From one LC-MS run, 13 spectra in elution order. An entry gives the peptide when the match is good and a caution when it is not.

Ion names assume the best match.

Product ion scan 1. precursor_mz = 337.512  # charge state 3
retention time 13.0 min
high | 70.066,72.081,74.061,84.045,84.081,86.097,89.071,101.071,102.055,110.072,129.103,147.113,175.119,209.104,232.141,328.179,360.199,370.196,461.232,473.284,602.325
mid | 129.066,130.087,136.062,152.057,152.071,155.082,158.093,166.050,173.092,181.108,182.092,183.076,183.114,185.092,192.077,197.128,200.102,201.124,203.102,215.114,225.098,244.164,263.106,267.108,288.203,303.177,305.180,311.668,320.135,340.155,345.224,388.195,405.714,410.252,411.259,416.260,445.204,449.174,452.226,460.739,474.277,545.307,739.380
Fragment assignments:
- 84.045: imm E-H2O
- 86.097: imm L/I
- 101.071: imm Q
- 102.055: imm E
- 110.072: imm H
- 158.093: y1-NH3
- 175.119: y1
- 182.092: b2-H2O
- 183.076: b2-NH3
- 200.102: b2
- 215.114: y2-NH3
- 232.141: y2
- 303.177: y3
- 360.199: y4
- 370.196: y7++
- 405.714: y8++
- 460.739: y9-H2O++
- 461.232: y9-NH3++
- 473.284: y5
- 602.325: y6
- 739.380: y7
Plausible peptides:
* AQAHELGAGR via the M+1 peak (confidence 0.99)
Modified residues: none; Explained intensity: 48%; Organism: Bos taurus; Precursor neutral mass: 1009.514 Da (M+1 peak)

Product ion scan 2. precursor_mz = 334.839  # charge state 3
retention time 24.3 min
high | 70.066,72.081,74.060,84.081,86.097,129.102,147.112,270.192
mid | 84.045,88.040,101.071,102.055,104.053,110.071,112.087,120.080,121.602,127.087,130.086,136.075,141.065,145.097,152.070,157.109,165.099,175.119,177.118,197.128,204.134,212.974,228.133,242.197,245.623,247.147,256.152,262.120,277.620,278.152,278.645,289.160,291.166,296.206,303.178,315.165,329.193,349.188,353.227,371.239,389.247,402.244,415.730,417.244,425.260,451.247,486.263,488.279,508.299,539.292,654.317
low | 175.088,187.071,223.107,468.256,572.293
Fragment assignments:
- 74.060: y1++
- 84.081: imm K-NH3
- 86.097: imm L/I
- 88.040: imm D
- 104.053: imm M
- 112.087: imm R-NH3
- 127.087: b2-NH3++
- 129.102: y1-H2O
- 130.086: y1-NH3
- 147.112: y1
- 177.118: b3-H2O++
- 242.197: a2
- 270.192: b2
- 278.152: y2
- 349.188: y3
- 353.227: b3-H2O
- 371.239: b3
- 468.256: b4-H2O
- 486.263: b4
- 539.292: b5-H2O
- 654.317: b6
Plausible peptides:
* RLTDAD(-18.01)AMK (confidence 0.45)
* RLTD(-18.01)ADAMK (confidence 0.30)
* RLT(-18.01)DADAMK (confidence 0.10)
* anything else (confidence 0.15)
Organism: Bos taurus; Precursor neutral mass: 1001.495 Da

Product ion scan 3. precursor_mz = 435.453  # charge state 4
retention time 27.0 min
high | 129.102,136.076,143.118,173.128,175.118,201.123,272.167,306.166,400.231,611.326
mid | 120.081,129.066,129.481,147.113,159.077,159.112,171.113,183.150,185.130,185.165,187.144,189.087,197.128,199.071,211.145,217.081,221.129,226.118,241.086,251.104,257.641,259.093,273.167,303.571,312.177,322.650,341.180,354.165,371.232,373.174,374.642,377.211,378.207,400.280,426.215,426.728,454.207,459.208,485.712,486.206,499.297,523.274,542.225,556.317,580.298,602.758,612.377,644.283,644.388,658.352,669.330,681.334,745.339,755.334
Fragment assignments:
- 136.076: imm Y
- 173.128: a2
- 175.118: y1
- 201.123: b2
- 312.177: y2
- 322.650: y5++
- 371.232: b4
- 373.174: y6++
- 459.208: y3
- 485.712: y8-H2O++
- 486.206: y8-NH3++
- 523.274: y4-CH4SO
- 580.298: y5-CH4SO
- 602.758: y10++
- 745.339: y6
Plausible peptides:
* TVAVYSEQDTGQM(+15.99)HR via the M+1 peak (confidence 0.99)
Modified residues: oxidation on M13; Explained intensity: 35%; Precursor neutral mass: 1737.783 Da (M+1 peak)

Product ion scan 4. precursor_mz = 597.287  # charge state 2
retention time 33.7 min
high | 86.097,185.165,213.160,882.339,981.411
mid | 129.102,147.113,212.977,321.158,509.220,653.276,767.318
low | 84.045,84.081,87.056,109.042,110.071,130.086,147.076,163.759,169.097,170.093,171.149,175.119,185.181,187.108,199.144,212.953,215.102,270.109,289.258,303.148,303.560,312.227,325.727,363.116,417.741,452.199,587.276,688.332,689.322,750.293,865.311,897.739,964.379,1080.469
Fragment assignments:
- 84.081: imm K-NH3
- 86.097: imm L/I
- 87.056: imm N
- 129.102: y1-H2O
- 130.086: y1-NH3
- 147.113: y1
- 171.149: int. VV-CO
- 185.165: a2
- 187.108: int. VD-CO
- 199.144: int. VV
- 213.160: b2
- 215.102: int. VD
- 303.148: y2-H2O
- 312.227: b3
- 321.158: y2
- 363.116: int. GMC(+71.04)
- 452.199: y3
- 509.220: y4
- 653.276: y6
- 750.293: y7-NH3
- 767.318: y7
- 865.311: y8-NH3
- 882.339: y8
- 964.379: y9-NH3
- 981.411: y9
- 1080.469: y10
Plausible peptides:
* LVVDNGSGMC(+71.04)K (confidence 0.99)
Modified residues: propionamide on C10; Explained intensity: 89%; Precursor neutral mass: 1192.559 Da

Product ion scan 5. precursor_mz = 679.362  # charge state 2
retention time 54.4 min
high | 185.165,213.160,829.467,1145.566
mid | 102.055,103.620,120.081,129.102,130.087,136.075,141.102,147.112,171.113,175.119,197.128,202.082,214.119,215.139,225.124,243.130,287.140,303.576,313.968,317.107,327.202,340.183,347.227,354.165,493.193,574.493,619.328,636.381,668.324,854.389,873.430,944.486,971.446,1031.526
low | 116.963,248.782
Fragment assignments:
- 102.055: imm E
- 129.102: y1-H2O
- 130.087: y1-NH3
- 147.112: y1
- 185.165: a2
- 202.082: int. NS
- 213.160: b2
- 214.119: int. VN
- 317.107: int. NSD
- 327.202: b3
- 347.227: y3
- 619.328: y5
- 829.467: y7
- 944.486: y8
- 1031.526: y9
- 1145.566: y10
Plausible peptides:
* IVNSDPIE(+14.02)ESIK (confidence 0.45)
* IVNSDPIEE(+14.02)SIK (confidence 0.45)
Organism: Bos taurus; Precursor neutral mass: 1356.709 Da

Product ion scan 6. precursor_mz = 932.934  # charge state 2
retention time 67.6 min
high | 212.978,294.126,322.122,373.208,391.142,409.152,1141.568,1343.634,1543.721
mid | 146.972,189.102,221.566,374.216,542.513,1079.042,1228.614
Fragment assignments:
- 294.126: a2
- 322.122: b2
- 373.208: y3
- 391.142: b3-H2O
- 409.152: b3
- 1141.568: y10
- 1228.614: y11
- 1343.634: y12
- 1543.721: y14
Plausible peptides:
* C(+71.04)FSIDSPDSLENIPEK (confidence 0.90)
Modified residues: propionamide on C1; Explained intensity: 76%; Precursor neutral mass: 1863.853 Da

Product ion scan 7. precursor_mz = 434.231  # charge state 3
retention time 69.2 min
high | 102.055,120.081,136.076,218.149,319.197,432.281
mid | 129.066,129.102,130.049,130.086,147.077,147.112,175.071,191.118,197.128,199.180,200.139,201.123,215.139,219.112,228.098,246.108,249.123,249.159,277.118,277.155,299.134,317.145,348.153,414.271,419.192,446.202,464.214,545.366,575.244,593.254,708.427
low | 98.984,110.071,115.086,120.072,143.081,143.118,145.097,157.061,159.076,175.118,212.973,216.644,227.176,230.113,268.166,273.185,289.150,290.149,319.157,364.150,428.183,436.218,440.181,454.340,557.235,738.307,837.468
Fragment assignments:
- 102.055: imm E
- 115.086: int. AA-CO
- 120.081: imm F
- 129.102: y1-H2O
- 130.086: y1-NH3
- 136.076: imm Y
- 143.081: int. AA
- 147.077: a2
- 147.112: y1
- 157.061: b2-H2O
- 159.076: int. SA
- 175.071: b2
- 191.118: int. AF-CO
- 197.128: int. IT-H2O
- 199.180: int. II-CO
- 200.139: y2-H2O
- 201.123: y2-NH3
- 215.139: int. IT
- 216.644: y4++
- 218.149: y2
- 219.112: int. AF
- 227.176: int. II
- 228.098: b3-H2O
- 230.113: int. SAA
- 246.108: b3
- 249.123: int. FE-CO
- 249.159: int. YI-CO
- 273.185: y5++
- 277.118: int. FE
- 277.155: int. YI
- 289.150: a4
- 290.149: int. AAF
- 299.134: b4-H2O
- 317.145: b4
- 319.197: y3
- 348.153: int. AFE
- 414.271: y4-H2O
- 419.192: int. AAFE
- 432.281: y4
- 436.218: a5
- 440.181: int. FEY
- 446.202: b5-H2O
- 464.214: b5
- 545.366: y5
- 575.244: b6-H2O
- 593.254: b6
- 708.427: y6
- 738.307: b7-H2O
- 837.468: y7
Plausible peptides:
* SSAAFEYIITAK (confidence 0.99)
Modified residues: none; Explained intensity: 92%; Precursor neutral mass: 1299.671 Da

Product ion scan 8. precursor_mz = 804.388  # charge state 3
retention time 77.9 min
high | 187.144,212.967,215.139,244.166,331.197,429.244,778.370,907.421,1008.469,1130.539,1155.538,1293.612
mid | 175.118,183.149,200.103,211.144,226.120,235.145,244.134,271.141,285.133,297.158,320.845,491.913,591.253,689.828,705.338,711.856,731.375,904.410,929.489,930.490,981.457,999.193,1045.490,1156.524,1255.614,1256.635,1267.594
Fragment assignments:
- 244.166: y2
- 285.133: b2
- 331.197: y3
- 711.856: y13++
- 778.370: y7
- 907.421: y8
- 1008.469: y9
- 1045.490: b10
- 1155.538: y10
- 1255.614: b12
Plausible peptides:
* FHVGPYGETGPLFTESC(+71.04)SVSPK via the M+1 peak (confidence 0.90)
Modified residues: propionamide on C17; Explained intensity: 33%; Organism: Bos taurus; Precursor neutral mass: 2410.142 Da (M+1 peak)

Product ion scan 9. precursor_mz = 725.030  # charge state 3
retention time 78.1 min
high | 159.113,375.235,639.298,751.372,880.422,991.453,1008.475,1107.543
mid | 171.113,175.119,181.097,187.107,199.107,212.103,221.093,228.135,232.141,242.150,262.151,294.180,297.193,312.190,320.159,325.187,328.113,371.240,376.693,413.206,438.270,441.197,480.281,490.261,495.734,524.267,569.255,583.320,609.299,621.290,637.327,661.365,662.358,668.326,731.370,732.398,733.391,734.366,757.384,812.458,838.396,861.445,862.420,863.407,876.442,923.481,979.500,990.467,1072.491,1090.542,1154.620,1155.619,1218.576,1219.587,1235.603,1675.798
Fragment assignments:
- 159.113: a2
- 171.113: int. PT-CO
- 175.119: y1
- 181.097: int. PT-H2O
- 187.107: b2
- 199.107: int. PT
- 228.135: int. QV
- 242.150: int. IQ
- 262.151: y2
- 294.180: int. PTL-H2O
- 312.190: int. PTL
- 328.113: int. PDD
- 375.235: y3
- 441.197: int. LPDD
- 480.281: b5-H2O
- 490.261: y4
- 495.734: y8-H2O++
- 569.255: int. PDDIQ
- 609.299: y10-H2O++
- 637.327: y5
- 639.298: int. PTLPDD
- 668.326: int. PDDIQV
- 751.372: y6
- 838.396: y14++
- 880.422: y7
- 990.467: y8-H2O
- 991.453: y8-NH3
- 1008.475: y8
- 1107.543: y9
- 1218.576: y10-NH3
- 1219.587: y10-NH3 isotope
- 1235.603: y10
- 1675.798: y14
Plausible peptides:
* SVPTLPDDIQVQENFDLSR (confidence 0.99)
Modified residues: none; Explained intensity: 71%; Precursor neutral mass: 2172.068 Da

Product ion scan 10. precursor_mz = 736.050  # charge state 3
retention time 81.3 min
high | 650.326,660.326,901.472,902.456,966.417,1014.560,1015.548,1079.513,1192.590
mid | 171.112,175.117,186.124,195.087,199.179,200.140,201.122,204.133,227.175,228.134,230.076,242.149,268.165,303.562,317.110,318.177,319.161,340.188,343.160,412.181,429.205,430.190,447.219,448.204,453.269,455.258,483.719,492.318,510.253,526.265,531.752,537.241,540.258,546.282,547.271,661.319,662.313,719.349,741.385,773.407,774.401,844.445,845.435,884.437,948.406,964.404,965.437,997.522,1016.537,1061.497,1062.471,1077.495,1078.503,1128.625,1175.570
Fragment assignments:
- 171.112: int. IG
- 186.124: y2-H2O
- 195.087: b2
- 199.179: int. LL-CO
- 200.140: int. NI-CO
- 201.122: int. IS
- 204.133: y2
- 227.175: int. LL
- 228.134: int. NI
- 230.076: int. DN
- 242.149: int. IGA
- 317.110: int. SNN(+0.98)
- 318.177: y3
- 343.160: int. LDN
- 429.205: y4-H2O
- 430.190: y4-NH3
- 447.219: y4
- 483.719: b9++
- 531.752: b10-NH3++
- 537.241: b5
- 540.258: b10++
- 546.282: y5
- 650.326: b6
- 660.326: y6
- 719.349: b7-H2O
- 773.407: y7
- 844.445: y8
- 884.437: y9-NH3
- 901.472: y9
- 948.406: b9-H2O
- 966.417: b9
- 997.522: y10-NH3
- 1014.560: y10
- 1061.497: b10-H2O
- 1062.471: b10-NH3
- 1079.513: b10
- 1175.570: b11-NH3
- 1192.590: b11
Plausible peptides:
* GHLDNISNN(+0.98)LLIGAINVENGK (confidence 0.65)
* GHLDNISN(+0.98)NLLIGAINVENGK (confidence 0.35)
Organism: Bos taurus; Precursor neutral mass: 2205.128 Da

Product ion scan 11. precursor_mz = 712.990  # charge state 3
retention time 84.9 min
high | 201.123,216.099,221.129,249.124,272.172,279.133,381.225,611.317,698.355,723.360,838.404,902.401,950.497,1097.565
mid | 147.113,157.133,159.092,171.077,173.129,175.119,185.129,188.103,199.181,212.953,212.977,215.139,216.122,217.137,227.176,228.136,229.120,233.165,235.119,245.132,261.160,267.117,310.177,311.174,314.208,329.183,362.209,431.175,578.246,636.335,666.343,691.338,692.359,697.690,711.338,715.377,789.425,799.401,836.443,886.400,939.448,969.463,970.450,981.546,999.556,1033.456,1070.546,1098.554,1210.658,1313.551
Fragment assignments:
- 147.113: y1
- 221.129: a2
- 249.124: b2
- 310.177: y2
- 362.209: b3
- 431.175: int. SDLD
- 611.317: y5
- 698.355: y6
- 711.338: b6
- 902.401: y8
- 939.448: b8
- 1033.456: y9
Plausible peptides:
* TFIFSDLDYMGM(+15.99)SPGFYK via the M+2 peak (confidence 0.90)
* TFIFSDLDYM(+15.99)GMSPGFYK via the M+2 peak (confidence 0.10)
Modified residues: oxidation on M12; Explained intensity: 29%; Organism: Bos taurus; Precursor neutral mass: 2135.948 Da (M+2 peak)

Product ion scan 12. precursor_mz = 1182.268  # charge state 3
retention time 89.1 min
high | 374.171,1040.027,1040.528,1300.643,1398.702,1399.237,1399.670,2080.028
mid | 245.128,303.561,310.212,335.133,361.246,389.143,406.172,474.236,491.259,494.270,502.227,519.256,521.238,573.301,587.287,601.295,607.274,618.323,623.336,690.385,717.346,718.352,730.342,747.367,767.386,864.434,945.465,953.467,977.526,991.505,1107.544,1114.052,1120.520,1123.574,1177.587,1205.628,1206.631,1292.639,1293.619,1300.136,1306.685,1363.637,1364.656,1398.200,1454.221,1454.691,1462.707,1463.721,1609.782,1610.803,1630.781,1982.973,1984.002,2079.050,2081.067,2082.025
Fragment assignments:
- 335.133: int. NYG
- 361.246: y3
- 374.171: int. PFE
- 389.143: b4-NH3
- 406.172: b4
- 491.259: a5
- 502.227: b5-NH3
- 519.256: b5
- 521.238: int. PFEF
- 587.287: int. PPPSAH
- 601.295: b6-NH3
- 618.323: b6
- 623.336: y5
- 730.342: b7-NH3
- 747.367: b7
- 991.505: y18++
- 1040.027: y19++
- 1040.528: b10
- 1205.628: y11
- 1206.631: y11 isotope
- 1300.136: y23++
- 1300.643: y23++ isotope
- 1306.685: y12
- 1398.200: y25++
- 1398.702: y25++ isotope
- 1454.221: y26-NH3++
- 1462.707: y26++
- 1463.721: b13
- 2079.050: y19
Plausible peptides:
* ANYGLVEPVPFEFPPPSAHWTPETLAAFDLTK via the M+3 peak (confidence 0.90)
Modified residues: none; Explained intensity: 54%; Organism: Bos taurus; Precursor neutral mass: 3543.782 Da (M+3 peak)

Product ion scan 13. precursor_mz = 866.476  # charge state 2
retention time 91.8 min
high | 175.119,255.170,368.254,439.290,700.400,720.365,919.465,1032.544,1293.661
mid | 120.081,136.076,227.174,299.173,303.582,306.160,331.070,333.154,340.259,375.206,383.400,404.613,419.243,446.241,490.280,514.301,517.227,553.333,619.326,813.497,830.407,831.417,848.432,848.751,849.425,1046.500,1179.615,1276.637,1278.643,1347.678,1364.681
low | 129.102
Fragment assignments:
- 120.081: imm F
- 175.119: y1
- 227.174: a2
- 255.170: b2
- 299.173: int. LAN
- 306.160: y2
- 333.154: int. ANF
- 340.259: a3
- 368.254: b3
- 419.243: y3
- 439.290: b4
- 446.241: int. LANF
- 490.280: y4
- 553.333: b5
- 619.326: y5
- 700.400: b6
- 720.365: y6
- 830.407: y7-H2O
- 848.432: y7
- 919.465: y8
- 1032.544: y9
- 1179.615: y10
- 1276.637: y11-NH3
- 1293.661: y11
- 1347.678: y12-NH3
- 1364.681: y12
Plausible peptides:
* (+27.99)-ILLANFLAQTEALMR (confidence 0.90)
Modified residues: formylation on the N-terminus; Explained intensity: 89%; Organism: Bos taurus; Precursor neutral mass: 1730.937 Da

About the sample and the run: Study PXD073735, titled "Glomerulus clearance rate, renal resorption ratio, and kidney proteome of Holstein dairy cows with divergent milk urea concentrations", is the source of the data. The sample analysed here came from Bos taurus. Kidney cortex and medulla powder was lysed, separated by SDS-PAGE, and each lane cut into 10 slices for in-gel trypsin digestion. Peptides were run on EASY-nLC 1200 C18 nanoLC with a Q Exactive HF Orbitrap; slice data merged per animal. Experimental condition: strain: German Holstein; material: kidney cortex and medulla; medium: total mixed ration, 15% crude protein. The sample was digested using trypsin. Instrument for these spectra: Q Exactive HF.